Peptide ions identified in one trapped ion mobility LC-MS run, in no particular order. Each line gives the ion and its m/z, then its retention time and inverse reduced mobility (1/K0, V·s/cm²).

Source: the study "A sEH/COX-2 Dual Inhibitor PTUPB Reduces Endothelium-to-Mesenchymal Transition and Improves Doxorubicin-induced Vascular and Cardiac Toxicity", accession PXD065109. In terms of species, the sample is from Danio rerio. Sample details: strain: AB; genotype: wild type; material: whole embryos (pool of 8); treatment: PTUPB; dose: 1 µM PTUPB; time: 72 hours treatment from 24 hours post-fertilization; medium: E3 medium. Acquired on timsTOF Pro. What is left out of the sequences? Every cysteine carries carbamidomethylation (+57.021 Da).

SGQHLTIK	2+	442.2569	20.2	0.756
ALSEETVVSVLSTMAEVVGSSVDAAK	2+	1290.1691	69.2	1.311
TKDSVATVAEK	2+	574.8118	19.5	0.845
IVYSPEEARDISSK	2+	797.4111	60.0	1.050
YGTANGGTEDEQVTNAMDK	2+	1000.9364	40.0	1.119
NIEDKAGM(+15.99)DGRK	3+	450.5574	16.2	0.717
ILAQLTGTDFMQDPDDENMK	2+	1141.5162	62.3	1.177
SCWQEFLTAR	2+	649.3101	66.6	0.898
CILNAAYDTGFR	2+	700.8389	60.8	0.941
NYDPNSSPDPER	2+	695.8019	21.7	0.892
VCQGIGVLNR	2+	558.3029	31.1	0.855
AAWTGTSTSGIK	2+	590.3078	27.7	0.878
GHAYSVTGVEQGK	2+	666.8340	23.0	0.905
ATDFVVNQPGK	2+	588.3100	28.4	0.837
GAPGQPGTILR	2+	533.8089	28.7	0.837
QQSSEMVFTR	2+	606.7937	28.9	0.875
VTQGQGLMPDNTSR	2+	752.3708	26.6	0.961
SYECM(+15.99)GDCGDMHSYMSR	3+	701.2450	57.5	0.830
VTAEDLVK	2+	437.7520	28.8	0.752
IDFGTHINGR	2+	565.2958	63.6	0.863
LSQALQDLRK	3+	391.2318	27.2	0.688
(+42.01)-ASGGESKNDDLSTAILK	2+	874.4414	54.2	1.106
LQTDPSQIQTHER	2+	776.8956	23.8	1.012
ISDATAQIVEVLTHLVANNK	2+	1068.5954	68.9	1.308
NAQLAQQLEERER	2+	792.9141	28.2	1.012
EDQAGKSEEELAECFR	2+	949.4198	60.2	1.092
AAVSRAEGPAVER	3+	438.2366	20.7	0.711
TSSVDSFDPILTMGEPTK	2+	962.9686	66.3	1.106
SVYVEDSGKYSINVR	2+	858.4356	62.8	1.129
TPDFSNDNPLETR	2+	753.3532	52.6	0.992
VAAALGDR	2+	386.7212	21.2	0.727
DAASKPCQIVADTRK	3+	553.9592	24.2	0.796
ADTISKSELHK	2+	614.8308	19.5	0.901
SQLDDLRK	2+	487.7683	22.6	0.813
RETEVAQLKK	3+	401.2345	19.1	0.694
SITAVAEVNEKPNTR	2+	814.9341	60.0	1.058
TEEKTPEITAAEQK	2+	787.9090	23.5	1.005
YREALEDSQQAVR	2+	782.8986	23.9	1.002
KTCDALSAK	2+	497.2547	17.1	0.805
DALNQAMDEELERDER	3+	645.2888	61.4	0.859
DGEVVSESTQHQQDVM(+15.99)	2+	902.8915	23.0	1.027
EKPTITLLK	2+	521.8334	33.0	0.839
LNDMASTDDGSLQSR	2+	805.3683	39.8	0.994
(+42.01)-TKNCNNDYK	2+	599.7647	15.7	0.874
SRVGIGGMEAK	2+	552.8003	24.0	0.836
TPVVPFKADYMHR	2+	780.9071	68.2	1.008
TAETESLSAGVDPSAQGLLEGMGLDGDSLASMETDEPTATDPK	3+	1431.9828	66.0	1.145
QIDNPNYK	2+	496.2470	20.3	0.800